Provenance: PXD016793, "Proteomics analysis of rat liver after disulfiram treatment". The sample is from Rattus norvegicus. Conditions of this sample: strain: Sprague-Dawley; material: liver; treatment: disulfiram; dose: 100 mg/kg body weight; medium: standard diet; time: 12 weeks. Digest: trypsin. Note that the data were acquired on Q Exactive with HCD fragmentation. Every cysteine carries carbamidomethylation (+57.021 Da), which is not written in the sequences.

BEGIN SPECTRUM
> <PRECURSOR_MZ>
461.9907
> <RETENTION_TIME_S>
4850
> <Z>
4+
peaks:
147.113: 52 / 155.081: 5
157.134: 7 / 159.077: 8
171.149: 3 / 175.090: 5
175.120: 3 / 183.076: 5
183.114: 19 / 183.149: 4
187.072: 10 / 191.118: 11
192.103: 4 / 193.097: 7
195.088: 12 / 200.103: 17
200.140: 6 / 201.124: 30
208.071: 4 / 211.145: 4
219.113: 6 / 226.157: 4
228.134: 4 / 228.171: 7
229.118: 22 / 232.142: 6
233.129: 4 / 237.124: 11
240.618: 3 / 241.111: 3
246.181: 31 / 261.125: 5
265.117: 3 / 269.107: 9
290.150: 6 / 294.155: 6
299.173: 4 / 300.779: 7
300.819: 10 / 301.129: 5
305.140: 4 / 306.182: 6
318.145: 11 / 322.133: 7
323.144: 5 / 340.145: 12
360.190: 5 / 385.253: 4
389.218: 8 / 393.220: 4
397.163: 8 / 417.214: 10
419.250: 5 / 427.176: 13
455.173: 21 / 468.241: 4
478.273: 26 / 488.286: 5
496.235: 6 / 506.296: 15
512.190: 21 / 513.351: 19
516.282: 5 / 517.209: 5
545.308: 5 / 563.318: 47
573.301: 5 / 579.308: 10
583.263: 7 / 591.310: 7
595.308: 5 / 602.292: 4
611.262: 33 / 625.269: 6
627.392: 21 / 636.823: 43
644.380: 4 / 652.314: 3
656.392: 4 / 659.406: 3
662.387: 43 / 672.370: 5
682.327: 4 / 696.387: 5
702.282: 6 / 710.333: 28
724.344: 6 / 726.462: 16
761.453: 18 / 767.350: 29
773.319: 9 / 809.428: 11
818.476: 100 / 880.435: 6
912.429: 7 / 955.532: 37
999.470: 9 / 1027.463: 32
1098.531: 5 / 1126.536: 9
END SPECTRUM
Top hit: GQHYTDAFAQVNPLRK [very likely]
Modified residues: none
Molecular formula: C82H125N25O24
Monoisotopic mass: 1843.9329 Da
Precursor error: +0.4 ppm
Share of listed intensity explained: 12%
Cleavages seen: 7 of 15
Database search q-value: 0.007
Measured neutral mass: 1843.934 Da
Peak assignments:
- y(1), 147.113
- y(3)-NH3(2+), 200.140
- b(3)-H2O, 305.140
- b(3), 323.144
- y(7)-NH3(2+), 419.250
- y(4), 513.351
- y(5), 627.392
- b(6), 702.282
- y(6), 726.462
- b(7), 773.319
Probable co-eluting peptide: IDAMHGVVGPYVK, charge 3, m/z 462.58; its peaks: b(2) 229.118, y(2) 246.181, y(4) 506.296, y(5) 563.318, y(6) 662.387, b(7) 724.344, y(7) 761.453, y(8) 818.476, b(9) 880.435, y(9) 955.532